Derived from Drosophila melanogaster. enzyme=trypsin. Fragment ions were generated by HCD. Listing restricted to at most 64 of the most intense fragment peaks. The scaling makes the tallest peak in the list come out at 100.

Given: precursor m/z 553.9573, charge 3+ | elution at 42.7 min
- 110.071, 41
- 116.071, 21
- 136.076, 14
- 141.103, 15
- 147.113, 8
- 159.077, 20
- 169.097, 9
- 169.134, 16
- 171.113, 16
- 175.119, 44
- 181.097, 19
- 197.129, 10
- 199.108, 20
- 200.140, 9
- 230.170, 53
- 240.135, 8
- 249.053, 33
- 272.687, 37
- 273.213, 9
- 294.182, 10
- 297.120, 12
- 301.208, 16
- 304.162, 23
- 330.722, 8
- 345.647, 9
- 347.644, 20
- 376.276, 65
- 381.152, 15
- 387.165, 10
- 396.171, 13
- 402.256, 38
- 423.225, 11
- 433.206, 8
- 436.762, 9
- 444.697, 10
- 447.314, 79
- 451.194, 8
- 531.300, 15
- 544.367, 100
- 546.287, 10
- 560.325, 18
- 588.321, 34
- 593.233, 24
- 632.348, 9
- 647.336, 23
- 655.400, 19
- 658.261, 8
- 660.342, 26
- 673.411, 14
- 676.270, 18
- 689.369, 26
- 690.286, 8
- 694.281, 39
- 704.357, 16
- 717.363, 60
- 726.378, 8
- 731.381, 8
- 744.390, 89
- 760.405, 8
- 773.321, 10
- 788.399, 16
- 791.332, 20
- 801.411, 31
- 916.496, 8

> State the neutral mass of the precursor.
In daltons, 1658.850, from (m/z − 1.00728) × 3.

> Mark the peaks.
376.276 = y1 +K(+229.16) | 447.314 = y2 +A | 544.367 = y3 +P | 272.687 = y3(2+) | 673.411 = y4 +E | 731.381 = y11(2+) | 199.108 = b2 +TP | 451.194 = b4 +DH | 694.281 = b6 +QD | 347.644 = b6(2+) | 791.332 = b7 +P | 396.171 = b7(2+) | 444.697 = b8(2+) +P | 655.400 = y4-H2O | 181.097 = b2-H2O | 676.270 = b6-H2O | 773.321 = b7-H2O | 387.165 = b7-H2O(2+) | 171.113 = a2 | 294.182 = int(PPV) | 381.152 = int(DHQ) | 423.225 = int(PPVE) | 593.233 = int(PDHQD) | 690.286 = int(PDHQDP) | 110.071 = imm H | 230.170 = intact tag

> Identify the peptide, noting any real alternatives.
1. TPDHQDPPVEPAK(+229.16) - 0.99

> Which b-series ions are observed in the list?
b2, b4, b6, b7 and b8.

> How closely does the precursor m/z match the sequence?
Taking 553.9562 as the calculated m/z, the error equals +2.0 ppm.